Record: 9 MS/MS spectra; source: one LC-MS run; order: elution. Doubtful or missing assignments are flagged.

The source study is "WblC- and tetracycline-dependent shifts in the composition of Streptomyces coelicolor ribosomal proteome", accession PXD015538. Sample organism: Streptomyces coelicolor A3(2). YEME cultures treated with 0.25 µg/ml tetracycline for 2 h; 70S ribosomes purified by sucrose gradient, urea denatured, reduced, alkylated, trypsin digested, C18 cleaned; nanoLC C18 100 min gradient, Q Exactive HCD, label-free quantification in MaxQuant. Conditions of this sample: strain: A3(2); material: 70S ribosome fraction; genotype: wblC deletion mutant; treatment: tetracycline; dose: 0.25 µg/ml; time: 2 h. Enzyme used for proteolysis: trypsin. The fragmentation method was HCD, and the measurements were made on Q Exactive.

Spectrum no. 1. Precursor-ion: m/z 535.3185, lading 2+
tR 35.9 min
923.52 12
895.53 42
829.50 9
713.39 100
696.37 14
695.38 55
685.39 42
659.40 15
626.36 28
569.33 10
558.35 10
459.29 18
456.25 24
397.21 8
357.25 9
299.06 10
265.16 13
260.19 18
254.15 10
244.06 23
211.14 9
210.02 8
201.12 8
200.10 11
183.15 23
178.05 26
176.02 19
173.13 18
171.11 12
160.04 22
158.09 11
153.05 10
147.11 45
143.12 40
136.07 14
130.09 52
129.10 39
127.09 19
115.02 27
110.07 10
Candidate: [Carbamidomethyl]-RIELGSPIK (55%); else RIE[Carbamidomethyl]LGSPIK (10%); else other (35%)
The doubt is over which residue is modified.
Measured neutral mass: 1068.622 Da
Peak labels (best match):
923.52 12 [b8]
895.53 42 [a8]
829.50 9 [none]
713.39 100 [b6]
696.37 14 [b6-NH3]
695.38 55 [b6-H2O]
685.39 42 [a6]
659.40 15 [none]
626.36 28 [b5]
569.33 10 [b4]
558.35 10 [none]
459.29 18 [none]
456.25 24 [b3]
397.21 8 [b7-NH3++]
357.25 9 [y3]
299.06 10 [none]
265.16 13 [none]
260.19 18 [y2]
254.15 10 [none]
244.06 23 [none]
211.14 9 [int. PI]
210.02 8 [none]
201.12 8 [none]
200.10 11 [none]
183.15 23 [int. PI-CO]
178.05 26 [none]
176.02 19 [none]
173.13 18 [none]
171.11 12 [int. LG]
160.04 22 [none]
158.09 11 [none]
153.05 10 [none]
147.11 45 [y1]
143.12 40 [int. LG-CO]
136.07 14 [none]
130.09 52 [y1-NH3]
129.10 39 [y1-H2O]
127.09 19 [none]
115.02 27 [none]
110.07 10 [none]

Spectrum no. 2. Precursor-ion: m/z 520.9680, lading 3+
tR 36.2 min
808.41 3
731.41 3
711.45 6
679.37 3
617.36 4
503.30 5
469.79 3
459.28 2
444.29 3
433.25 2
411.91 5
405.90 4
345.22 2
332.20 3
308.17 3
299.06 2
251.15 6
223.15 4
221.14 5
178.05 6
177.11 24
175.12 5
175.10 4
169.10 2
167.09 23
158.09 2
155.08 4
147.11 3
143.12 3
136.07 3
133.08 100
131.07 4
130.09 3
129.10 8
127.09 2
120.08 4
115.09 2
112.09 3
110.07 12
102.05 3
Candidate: VDIH[Carbamidomethyl]TARPGIVIGR (40%); else other (60%)
Measured neutral mass: 1559.882 Da
Peak labels:
808.41 3 [none]
731.41 3 [y13++]
711.45 6 [y7]
679.37 3 [none]
617.36 4 [y11++]
503.30 5 [none]
469.79 3 [y9++]
459.28 2 [none]
444.29 3 [y4]
433.25 2 [none]
411.91 5 [y11+++]
405.90 4 [none]
345.22 2 [y3]
332.20 3 [none]
308.17 3 [none]
299.06 2 [none]
251.15 6 [none]
223.15 4 [none]
221.14 5 [none]
178.05 6 [none]
177.11 24 [none]
175.12 5 [y1]
175.10 4 [none]
169.10 2 [none]
167.09 23 [none]
158.09 2 [y1-NH3]
155.08 4 [none]
147.11 3 [none]
143.12 3 [none]
136.07 3 [none]
133.08 100 [none]
131.07 4 [none]
130.09 3 [none]
129.10 8 [none]
127.09 2 [none]
120.08 4 [none]
115.09 2 [none]
112.09 3 [imm. R-NH3]
110.07 12 [imm. H]
102.05 3 [none]

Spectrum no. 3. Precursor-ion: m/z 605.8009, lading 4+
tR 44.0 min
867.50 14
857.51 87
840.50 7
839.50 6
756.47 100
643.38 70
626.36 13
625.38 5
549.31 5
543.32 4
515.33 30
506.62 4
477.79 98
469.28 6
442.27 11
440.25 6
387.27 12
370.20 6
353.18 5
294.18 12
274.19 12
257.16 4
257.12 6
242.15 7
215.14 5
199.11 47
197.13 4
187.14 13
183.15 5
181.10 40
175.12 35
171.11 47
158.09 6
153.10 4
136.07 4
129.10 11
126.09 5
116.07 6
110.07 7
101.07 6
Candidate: KSVHEPMETGYKAVDAMTPIGR isolated at M+3 (40%); else other (60%)
Measured neutral mass: 2419.174 Da (M+3 peak)
Peak labels:
867.50 14 [none]
857.51 87 [none]
840.50 7 [none]
839.50 6 [none]
756.47 100 [none]
643.38 70 [none]
626.36 13 [none]
625.38 5 [none]
549.31 5 [none]
543.32 4 [y5]
515.33 30 [none]
506.62 4 [none]
477.79 98 [none]
469.28 6 [none]
442.27 11 [y4]
440.25 6 [none]
387.27 12 [none]
370.20 6 [none]
353.18 5 [none]
294.18 12 [none]
274.19 12 [none]
257.16 4 [none]
257.12 6 [none]
242.15 7 [none]
215.14 5 [none]
199.11 47 [b2-NH3]
197.13 4 [none]
187.14 13 [none]
183.15 5 [none]
181.10 40 [none]
175.12 35 [y1]
171.11 47 [none]
158.09 6 [y1-NH3]
153.10 4 [none]
136.07 4 [imm. Y]
129.10 11 [none]
126.09 5 [none]
116.07 6 [none]
110.07 7 [imm. H]
101.07 6 [none]

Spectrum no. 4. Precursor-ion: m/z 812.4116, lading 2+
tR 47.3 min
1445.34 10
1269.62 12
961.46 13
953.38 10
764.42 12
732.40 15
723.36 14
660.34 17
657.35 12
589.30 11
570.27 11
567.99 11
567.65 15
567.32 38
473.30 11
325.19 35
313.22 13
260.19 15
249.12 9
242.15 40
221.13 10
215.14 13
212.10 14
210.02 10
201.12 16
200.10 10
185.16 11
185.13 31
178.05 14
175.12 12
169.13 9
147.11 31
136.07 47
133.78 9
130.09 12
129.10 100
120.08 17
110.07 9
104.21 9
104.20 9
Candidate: IAGVYSANDGMAGGVIK isolated at M+1 (90%)
Chemical formula: C70H115N19O23S; Calculated mass: 1621.8134 Da; Matched intensity: 44%; Measured neutral mass: 1622.809 Da (M+1 peak); Order not shown by the fragments: I1-A2, V4-A7, N8-D9, G10-A12, G13-V15
Peak labels:
1445.34 10 [none]
1269.62 12 [none]
961.46 13 [y10]
953.38 10 [none]
764.42 12 [none]
732.40 15 [y8]
723.36 14 [none]
660.34 17 [none]
657.35 12 [none]
589.30 11 [none]
570.27 11 [none]
567.99 11 [none]
567.65 15 [none]
567.32 38 [none]
473.30 11 [y5]
325.19 35 [none]
313.22 13 [none]
260.19 15 [y2]
249.12 9 [none]
242.15 40 [b3]
221.13 10 [none]
215.14 13 [none]
212.10 14 [none]
210.02 10 [none]
201.12 16 [none]
200.10 10 [none]
185.16 11 [none]
185.13 31 [b2]
178.05 14 [none]
175.12 12 [none]
169.13 9 [none]
147.11 31 [y1]
136.07 47 [imm. Y]
133.78 9 [none]
130.09 12 [y1-NH3]
129.10 100 [y1-H2O]
120.08 17 [none]
110.07 9 [none]
104.21 9 [none]
104.20 9 [none]

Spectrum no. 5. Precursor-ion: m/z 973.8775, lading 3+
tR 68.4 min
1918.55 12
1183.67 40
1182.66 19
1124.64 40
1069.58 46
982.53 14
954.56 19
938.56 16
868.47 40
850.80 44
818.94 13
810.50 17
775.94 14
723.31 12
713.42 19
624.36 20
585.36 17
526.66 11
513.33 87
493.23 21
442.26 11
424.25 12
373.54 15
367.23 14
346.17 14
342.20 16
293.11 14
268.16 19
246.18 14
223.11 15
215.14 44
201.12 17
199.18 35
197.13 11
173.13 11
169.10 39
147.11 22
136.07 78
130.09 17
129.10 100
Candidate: LSYEIKKKPEGIYSVIDLQAEPAVVK isolated at M+2 (90%)
Chemical formula: C135H221N31O40; Calculated mass: 2916.6212 Da; Matched intensity: 65%; Measured neutral mass: 2918.611 Da (M+2 peak); Order not shown by the fragments: L1-S2, Y3-E4, I5-S14, L18-Q19, A20-E21, P22-A23
Peak labels:
1918.55 12 [none]
1183.67 40 [none]
1182.66 19 [y11]
1124.64 40 [none]
1069.58 46 [y10]
982.53 14 [b17++]
954.56 19 [y9]
938.56 16 [none]
868.47 40 [b15++]
850.80 44 [none]
818.94 13 [b14++]
810.50 17 [none]
775.94 14 [none]
723.31 12 [none]
713.42 19 [y7]
624.36 20 [y6-H2O]
585.36 17 [none]
526.66 11 [none]
513.33 87 [y5]
493.23 21 [b4]
442.26 11 [none]
424.25 12 [none]
373.54 15 [none]
367.23 14 [int. PAVV]
346.17 14 [b3-H2O]
342.20 16 [int. IDL]
293.11 14 [int. YE]
268.16 19 [int. PAV]
246.18 14 [y2]
223.11 15 [none]
215.14 44 [none]
201.12 17 [b2]
199.18 35 [none]
197.13 11 [none]
173.13 11 [y3++]
169.10 39 [int. PA]
147.11 22 [y1]
136.07 78 [imm. Y]
130.09 17 [y1-NH3]
129.10 100 [y1-H2O]

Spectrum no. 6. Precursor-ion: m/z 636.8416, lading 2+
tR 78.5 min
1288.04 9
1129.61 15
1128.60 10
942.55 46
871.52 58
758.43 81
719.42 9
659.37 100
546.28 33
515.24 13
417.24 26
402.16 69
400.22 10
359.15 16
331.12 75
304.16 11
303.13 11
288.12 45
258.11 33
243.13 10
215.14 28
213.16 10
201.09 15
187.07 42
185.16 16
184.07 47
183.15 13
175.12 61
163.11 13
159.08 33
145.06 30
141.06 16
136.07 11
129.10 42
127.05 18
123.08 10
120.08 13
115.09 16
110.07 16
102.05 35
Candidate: [Carbamyl]-TGEALVIELER (90%)
Chemical formula: C54H93N15O20; Calculated mass: 1271.6721 Da; Matched intensity: 77%; Measured neutral mass: 1271.669 Da; Order not shown by the fragments: G2-E3
Peak labels:
1288.04 9 [none]
1129.61 15 [none]
1128.60 10 [none]
942.55 46 [y8]
871.52 58 [y7]
758.43 81 [y6]
719.42 9 [none]
659.37 100 [y5]
546.28 33 [y4]
515.24 13 [b5]
417.24 26 [y3]
402.16 69 [b4]
400.22 10 [y3-NH3]
359.15 16 [none]
331.12 75 [b3]
304.16 11 [y2]
303.13 11 [a3]
288.12 45 [none]
258.11 33 [int. GEA]
243.13 10 [int. IE]
215.14 28 [int. IE-CO]
213.16 10 [int. LV]
201.09 15 [int. EA]
187.07 42 [int. GE]
185.16 16 [int. LV-CO]
184.07 47 [b2-H2O]
183.15 13 [none]
175.12 61 [y1]
163.11 13 [none]
159.08 33 [int. GE-CO]
145.06 30 [b1]
141.06 16 [none]
136.07 11 [none]
129.10 42 [none]
127.05 18 [none]
123.08 10 [none]
120.08 13 [none]
115.09 16 [none]
110.07 16 [none]
102.05 35 [imm. E]

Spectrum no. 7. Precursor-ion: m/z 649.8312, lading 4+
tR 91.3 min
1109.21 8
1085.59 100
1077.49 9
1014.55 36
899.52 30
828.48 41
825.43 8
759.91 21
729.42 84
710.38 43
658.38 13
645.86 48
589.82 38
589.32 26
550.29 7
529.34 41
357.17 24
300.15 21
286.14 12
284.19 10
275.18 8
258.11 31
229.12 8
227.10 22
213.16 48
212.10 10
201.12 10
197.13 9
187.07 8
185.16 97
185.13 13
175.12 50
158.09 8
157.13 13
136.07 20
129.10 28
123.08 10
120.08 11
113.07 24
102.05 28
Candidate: GMLKPEYEEVELGTAEIREVFR isolated at M+1 (90%)
Chemical formula: C115H183N29O37S; Calculated mass: 2594.3050 Da; Matched intensity: 31%; Measured neutral mass: 2595.296 Da (M+1 peak); Order not shown by the fragments: G1-E9, G13-R18, E19-F21
Peak labels:
1109.21 8 [none]
1085.59 100 [none]
1077.49 9 [b9]
1014.55 36 [none]
899.52 30 [none]
828.48 41 [none]
825.43 8 [none]
759.91 21 [y13++]
729.42 84 [none]
710.38 43 [y12++]
658.38 13 [none]
645.86 48 [y11++]
589.82 38 [y10++ M+1]
589.32 26 [y10++]
550.29 7 [y4]
529.34 41 [none]
357.17 24 [none]
300.15 21 [int. ELG]
286.14 12 [none]
284.19 10 [none]
275.18 8 [none]
258.11 31 [none]
229.12 8 [none]
227.10 22 [none]
213.16 48 [none]
212.10 10 [none]
201.12 10 [none]
197.13 9 [none]
187.07 8 [none]
185.16 97 [none]
185.13 13 [none]
175.12 50 [y1]
158.09 8 [y1-NH3]
157.13 13 [none]
136.07 20 [imm. Y]
129.10 28 [none]
123.08 10 [none]
120.08 11 [imm. F]
113.07 24 [none]
102.05 28 [imm. E]

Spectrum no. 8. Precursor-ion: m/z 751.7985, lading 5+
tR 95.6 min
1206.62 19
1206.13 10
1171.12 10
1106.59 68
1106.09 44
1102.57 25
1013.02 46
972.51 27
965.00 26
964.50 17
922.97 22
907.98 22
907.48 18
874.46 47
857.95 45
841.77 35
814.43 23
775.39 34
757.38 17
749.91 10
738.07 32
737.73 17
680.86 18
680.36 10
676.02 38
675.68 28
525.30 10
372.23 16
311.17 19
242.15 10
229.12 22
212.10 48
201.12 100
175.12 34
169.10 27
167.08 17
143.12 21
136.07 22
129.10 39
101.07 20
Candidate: KPEGIYSVIDLQAEPAVVKELDRQMNLNESVLR isolated at M+1 (90%)
Chemical formula: C164H273N45O53S; Calculated mass: 3752.9771 Da; Matched intensity: 45%; Measured neutral mass: 3753.956 Da (M+1 peak); Order not shown by the fragments: K1-I5, Y6-S7, I9-D10, L11-Q12, A13-E14, P15-V17, K19-D22, R23-L32
Peak labels:
1206.62 19 [y21++ M+1]
1206.13 10 [y21++]
1171.12 10 [none]
1106.59 68 [y19++ M+1]
1106.09 44 [y19++]
1102.57 25 [b10]
1013.02 46 [none]
972.51 27 [y16++]
965.00 26 [none]
964.50 17 [none]
922.97 22 [y15++]
907.98 22 [none]
907.48 18 [none]
874.46 47 [b8]
857.95 45 [none]
841.77 35 [none]
814.43 23 [none]
775.39 34 [b7]
757.38 17 [b7-H2O]
749.91 10 [none]
738.07 32 [y19+++ M+1]
737.73 17 [y19+++]
680.86 18 [y11++ M+1]
680.36 10 [y11++]
676.02 38 [none]
675.68 28 [none]
525.30 10 [b5]
372.23 16 [none]
311.17 19 [none]
242.15 10 [none]
229.12 22 [none]
212.10 48 [none]
201.12 100 [none]
175.12 34 [y1]
169.10 27 [b3-H2O++]
167.08 17 [none]
143.12 21 [none]
136.07 22 [imm. Y]
129.10 39 [none]
101.07 20 [imm. Q]

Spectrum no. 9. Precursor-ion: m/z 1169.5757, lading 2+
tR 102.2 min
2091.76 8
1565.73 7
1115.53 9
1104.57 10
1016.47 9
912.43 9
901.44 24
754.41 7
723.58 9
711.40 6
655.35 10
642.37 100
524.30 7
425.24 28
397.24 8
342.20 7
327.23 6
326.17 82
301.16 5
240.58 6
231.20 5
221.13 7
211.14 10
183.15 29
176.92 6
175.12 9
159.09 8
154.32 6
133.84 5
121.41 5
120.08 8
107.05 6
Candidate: TFPIDVVYTWVDGSDPAWIR isolated at M+1 (90%)
Chemical formula: C111H157N25O31; Calculated mass: 2336.1477 Da; Matched intensity: 77%; Measured neutral mass: 2337.137 Da (M+1 peak); Order not shown by the fragments: T1-V7, Y8-W10, G13-D15, P16-I19
Peak labels:
2091.76 8 [none]
1565.73 7 [y13]
1115.53 9 [y10]
1104.57 10 [none]
1016.47 9 [y9]
912.43 9 [none]
901.44 24 [y8]
754.41 7 [b7-H2O]
723.58 9 [none]
711.40 6 [none]
655.35 10 [b6-H2O]
642.37 100 [y5]
524.30 7 [int. PIDVV]
425.24 28 [int. PIDV]
397.24 8 [none]
342.20 7 [none]
327.23 6 [none]
326.17 82 [int. PID]
301.16 5 [none]
240.58 6 [none]
231.20 5 [none]
221.13 7 [a2]
211.14 10 [int. PI]
183.15 29 [int. PI-CO]
176.92 6 [none]
175.12 9 [y1]
159.09 8 [imm. W]
154.32 6 [none]
133.84 5 [none]
121.41 5 [none]
120.08 8 [imm. F]
107.05 6 [none]